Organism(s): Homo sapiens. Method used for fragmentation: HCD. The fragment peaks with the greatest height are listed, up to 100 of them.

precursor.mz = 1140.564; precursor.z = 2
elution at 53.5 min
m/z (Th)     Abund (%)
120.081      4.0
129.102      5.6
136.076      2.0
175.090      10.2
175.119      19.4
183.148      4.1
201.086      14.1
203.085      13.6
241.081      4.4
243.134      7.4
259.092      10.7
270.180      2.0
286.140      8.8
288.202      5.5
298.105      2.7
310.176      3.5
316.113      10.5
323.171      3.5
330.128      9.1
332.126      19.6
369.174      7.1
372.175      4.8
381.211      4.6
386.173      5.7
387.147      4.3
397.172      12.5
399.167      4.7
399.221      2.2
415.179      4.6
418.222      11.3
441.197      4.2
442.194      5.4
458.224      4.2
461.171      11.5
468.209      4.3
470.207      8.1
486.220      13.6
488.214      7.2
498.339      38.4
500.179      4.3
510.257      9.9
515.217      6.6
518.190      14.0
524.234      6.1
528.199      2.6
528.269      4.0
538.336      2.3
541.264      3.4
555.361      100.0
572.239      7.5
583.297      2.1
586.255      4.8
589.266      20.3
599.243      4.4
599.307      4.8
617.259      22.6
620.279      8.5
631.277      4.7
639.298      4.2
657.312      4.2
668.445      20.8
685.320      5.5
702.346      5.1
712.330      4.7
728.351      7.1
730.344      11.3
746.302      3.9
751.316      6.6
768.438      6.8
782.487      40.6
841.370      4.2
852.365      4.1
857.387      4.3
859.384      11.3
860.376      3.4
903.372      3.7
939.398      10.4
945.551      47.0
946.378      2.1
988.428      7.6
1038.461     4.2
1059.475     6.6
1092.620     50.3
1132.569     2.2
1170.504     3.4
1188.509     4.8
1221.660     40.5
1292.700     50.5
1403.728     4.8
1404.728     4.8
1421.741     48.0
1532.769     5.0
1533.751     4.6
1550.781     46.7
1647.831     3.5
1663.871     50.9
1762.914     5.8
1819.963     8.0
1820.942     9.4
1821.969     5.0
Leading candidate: MAEEGVLEEAEFYNIGPLIR (prob. 99%)
Mods: none; Calculated mass: 2279.1144 Da; Matched intensity: 76%; Taxon: Homo sapiens; Order taken from the database: M1-A2, P17-L18
Explained peaks: [(175.119, "y1"), (288.202, "y2"), (498.339, "y4"), (555.361, "y5"), (668.445, "y6"), (782.487, "y7"), (945.551, "y8"), (1092.620, "y9"), (1221.660, "y10"), (1292.700, "y11"), (1421.741, "y12"), (1550.781, "y13"), (1663.871, "y14"), (1819.963, "y16"), (203.085, "b2"), (332.126, "b3"), (461.171, "b4"), (518.190, "b5"), (617.259, "b6"), (730.344, "b7"), (859.384, "b8"), (988.428, "b9"), (1059.475, "b10"), (1188.509, "b11"), (538.336, "y5-NH3"), (1403.728, "y12-H2O"), (1532.769, "y13-H2O"), (1533.751, "y13-NH3"), (500.179, "b5-H2O"), (599.243, "b6-H2O"), (712.330, "b7-H2O"), (841.370, "b8-H2O"), (1170.504, "b11-H2O"), (175.090, "a2"), (589.266, "a6"), (702.346, "a7"), (201.086, "internal-AE"), (241.081, "internal-EE-H2O"), (243.134, "internal-LE"), (259.092, "internal-EE"), (270.180, "internal-GVL"), (286.140, "internal-EGV"), (298.105, "internal-EEG-H2O"), (316.113, "internal-EEG"), (330.128, "internal-AEE"), (372.175, "internal-LEE"), (399.221, "internal-EGVL"), (415.179, "internal-EEGV"), (120.081, "imm. F"), (136.076, "imm. Y"), (1404.728, "y12-H2O isotope")]